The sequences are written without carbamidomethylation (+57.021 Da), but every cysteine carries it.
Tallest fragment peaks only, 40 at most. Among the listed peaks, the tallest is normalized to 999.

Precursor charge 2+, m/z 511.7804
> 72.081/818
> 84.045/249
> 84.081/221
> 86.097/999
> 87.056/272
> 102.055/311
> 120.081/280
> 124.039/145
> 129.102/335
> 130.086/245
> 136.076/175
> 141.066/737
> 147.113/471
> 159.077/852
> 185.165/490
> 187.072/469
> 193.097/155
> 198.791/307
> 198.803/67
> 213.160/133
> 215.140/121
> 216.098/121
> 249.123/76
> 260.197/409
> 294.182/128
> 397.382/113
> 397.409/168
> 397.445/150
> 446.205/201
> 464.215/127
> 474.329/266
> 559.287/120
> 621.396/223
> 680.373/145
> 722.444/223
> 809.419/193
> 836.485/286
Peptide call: GENTFTILK [high]
Chemical formula: C46H75N11O15; Monoisotopic mass: 1021.5444 Da; Cleavage: one end was not made by the enzyme; Stretches of unproven order: G1-E2, T6-I7
Fragment annotation:
- Imm-L/I, 86.097
- a2, 159.077
- y1, 147.113
- b2, 187.072
- y2, 260.197
- y1-H2O, 129.102
- Imm-E, 102.055
- y7, 836.485
- Imm-F, 120.081
- Imm-N, 87.056
- y4, 474.329
- Imm-E-H2O, 84.045
- y1-NH3, 130.086
- y5, 621.396
- y6, 722.444
- Imm-K-NH3, 84.081
- internal NTFT, 464.215
- internal NT, 216.098
- internal TI, 215.140
- internal TF, 249.123

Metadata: Sample: Rattus norvegicus. Conditions of this sample: method: nanoLC-MS/MS, data-dependent acquisition, label-free. Proteolytic enzyme: trypsin.